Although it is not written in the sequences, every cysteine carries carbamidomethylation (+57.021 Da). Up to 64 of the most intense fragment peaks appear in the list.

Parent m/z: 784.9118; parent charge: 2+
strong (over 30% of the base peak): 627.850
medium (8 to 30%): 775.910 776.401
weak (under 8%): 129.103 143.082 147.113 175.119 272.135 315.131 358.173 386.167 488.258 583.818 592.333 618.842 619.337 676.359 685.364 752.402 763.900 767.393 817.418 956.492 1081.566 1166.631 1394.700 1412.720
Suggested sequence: AAGDAPLRSLEQANR [almost certain, 99%]
Mods: none
Calculated mass: 1567.8067 Da
Measured neutral mass: 1567.809 Da
Order not fixed by the main ion series: P6-R8, S9-E11, Q12-N14
Labelled peaks: 175.119 (y1 +R) | 488.258 (y4 +QAN) | 817.418 (y7 +SLE) | 592.333 (y10^2+ +PLR) | 627.850 (y11^2+ +A) | 685.364 (y12^2+ +D) | 143.082 (b2 +AA) | 315.131 (b4 +GD) | 386.167 (b5 +A) | 752.402 (b8 +PLR) | 1081.566 (b11 +SLE) | 1394.700 (b14 +QAN) | 272.135 (y2-NH3) | 956.492 (y8-NH3) | 1166.631 (y10-NH3) | 583.818 (y10-NH3^2+) | 618.842 (y11-H2O^2+) | 619.337 (y11-NH3^2+) | 676.359 (y12-H2O^2+) | 358.173 (a5) | 775.910 (precursor-H2O^2+) | 776.401 (precursor-NH3^2+)

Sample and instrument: Sample details: run type: standard. Ions fragmented via HCD. Material: synthetic peptides.